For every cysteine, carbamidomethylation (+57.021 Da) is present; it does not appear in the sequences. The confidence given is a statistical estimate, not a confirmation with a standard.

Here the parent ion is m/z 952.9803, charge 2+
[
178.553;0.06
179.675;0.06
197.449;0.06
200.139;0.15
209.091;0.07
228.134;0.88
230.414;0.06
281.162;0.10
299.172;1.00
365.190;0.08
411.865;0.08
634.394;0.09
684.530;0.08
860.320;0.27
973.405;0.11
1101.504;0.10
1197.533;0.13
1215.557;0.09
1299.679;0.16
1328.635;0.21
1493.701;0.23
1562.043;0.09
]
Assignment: INALPGTCNNTDLKNIF, 0.90
Elemental formula: C82H133N23O27S
Calculated mass: 1903.9462 Da
Intensity explained: 59%
Protein match: Nucleolin homolog 1 (nucl-1, O45181)
Precursor neutral mass: 1903.946 Da
Order not fixed by the main ion series: I1-N2, P5-D12, L13-F17
Assigned peaks:
299.172,b3
228.134,b2
1493.701,y13
200.139,a2
281.162,b3-H2O
634.394,y5

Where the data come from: Biological source: Caenorhabditis elegans. Experimental condition: strain: syp-4::ha(ie29); gfp::cosa-1(meIs8); genotype: HA-tagged SYP-4, GFP-tagged COSA-1; material: meiotic nuclei from germline; time: young adult (48 hours after L1); medium: peptone-enriched nematode growth medium with E. coli OP50; treatment: bait: anti-HA antibody (SYP-4::HA); extract: anti-HA immunoprecipitation, in-gel digestion. The sample was digested using chymotrypsin.